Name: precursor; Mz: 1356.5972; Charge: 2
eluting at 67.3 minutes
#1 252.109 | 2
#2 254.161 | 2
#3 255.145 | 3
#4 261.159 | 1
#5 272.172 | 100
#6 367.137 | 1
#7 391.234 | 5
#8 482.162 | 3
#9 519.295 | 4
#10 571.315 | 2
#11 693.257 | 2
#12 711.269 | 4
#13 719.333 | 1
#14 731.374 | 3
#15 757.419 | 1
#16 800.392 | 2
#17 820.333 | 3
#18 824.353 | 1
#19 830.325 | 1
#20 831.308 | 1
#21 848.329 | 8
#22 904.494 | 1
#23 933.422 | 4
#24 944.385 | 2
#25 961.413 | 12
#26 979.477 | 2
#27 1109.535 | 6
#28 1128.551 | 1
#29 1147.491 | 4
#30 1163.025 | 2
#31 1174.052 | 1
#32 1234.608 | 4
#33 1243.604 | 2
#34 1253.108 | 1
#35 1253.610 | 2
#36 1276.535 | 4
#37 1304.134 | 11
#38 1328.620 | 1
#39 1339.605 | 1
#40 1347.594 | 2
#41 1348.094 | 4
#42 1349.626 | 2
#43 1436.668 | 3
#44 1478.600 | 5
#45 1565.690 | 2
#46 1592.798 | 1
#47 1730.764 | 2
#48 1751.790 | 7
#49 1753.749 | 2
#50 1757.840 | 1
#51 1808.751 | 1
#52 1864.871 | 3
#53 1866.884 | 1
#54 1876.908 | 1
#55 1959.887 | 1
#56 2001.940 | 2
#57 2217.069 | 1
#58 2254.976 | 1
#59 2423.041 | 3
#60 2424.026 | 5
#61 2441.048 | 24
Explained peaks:
272.172,y2
571.315,y5
757.419,y7
904.494,y8
1234.608,y11
1349.626,y12
1436.668,y13
1565.690,y14
1751.790,y15
1864.871,y16
2001.940,y17
252.109,b2
367.137,b3
482.162,b4
711.269,b6
848.329,b7
961.413,b8
1147.491,b9
1276.535,b10
1478.600,b12
2254.976,b19
2441.048,b21
254.161,y2-H2O
255.145,y2-NH3
693.257,b6-H2O
830.325,b7-H2O
831.308,b7-NH3
944.385,b8-NH3
2423.041,b21-H2O
2424.026,b21-NH3
820.333,a7
933.422,a8
1347.594,precursor-H2O^2
1348.094,precursor-NH3^2
Best hit: HNN[+0.9840]DTQHIWESDSNEFSVIADPR
Confidence in the match: 95%
Modified residues: deamidation on N3 | Calculated mass: 2711.1848 Da | Share of listed intensity explained: 79% | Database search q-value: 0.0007 | Source protein: Endoplasmin (Hsp90b1, G3HQM6) | Position in protein: 215-237 | Organism: Cricetulus griseus | Neutral mass: 2711.180 Da

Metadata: Source organism: Cricetulus griseus. Sample conditions: strain: CHO cells; material: cells; extract: cell surface capture N-glycopeptides (biotin hydrazide, streptavidin, PNGaseF release). Enzymatic digestion was performed using trypsin. Source instrument: Q Exactive HF-X.